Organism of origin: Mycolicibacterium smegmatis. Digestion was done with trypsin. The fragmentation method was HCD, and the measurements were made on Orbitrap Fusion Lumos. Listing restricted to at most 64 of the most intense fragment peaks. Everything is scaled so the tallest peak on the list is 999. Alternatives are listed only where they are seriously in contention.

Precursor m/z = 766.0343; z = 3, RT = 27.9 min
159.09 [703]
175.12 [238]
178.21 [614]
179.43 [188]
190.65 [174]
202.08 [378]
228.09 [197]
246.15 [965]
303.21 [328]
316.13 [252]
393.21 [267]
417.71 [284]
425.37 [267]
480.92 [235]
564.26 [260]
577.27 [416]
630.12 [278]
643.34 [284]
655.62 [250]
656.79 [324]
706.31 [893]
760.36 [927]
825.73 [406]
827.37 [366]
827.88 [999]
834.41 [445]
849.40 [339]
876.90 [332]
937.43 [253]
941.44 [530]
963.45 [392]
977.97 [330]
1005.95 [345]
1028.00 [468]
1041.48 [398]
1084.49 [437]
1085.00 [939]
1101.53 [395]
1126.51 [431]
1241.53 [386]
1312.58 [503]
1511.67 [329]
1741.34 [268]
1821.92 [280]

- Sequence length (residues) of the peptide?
  It has 21 residues.

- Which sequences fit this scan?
    KSAEQVAAAQADYEKEMAEAR [high, 99%]

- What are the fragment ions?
  175.12: y1, 246.15: y2, 393.21: b8^2, 417.71: y7^2, 577.27: y5, 643.34: b6, 656.79: y11^2, 706.31: y6, 760.36: precursor-17^3, 827.37: y15^2, 834.41: y7, 876.90: y16^2, 963.45: y8, 1084.49: y20^2, 1085.00: y20^2 isotope, 1126.51: y9, 1241.53: y10, 1312.58: y11, 1511.67: y13

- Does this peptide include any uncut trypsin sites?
  The enzyme failed to cut after K1 and K15, giving a count of 2.

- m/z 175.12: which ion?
  m/z 175.12 = y1; the last residue (R), charge 1+.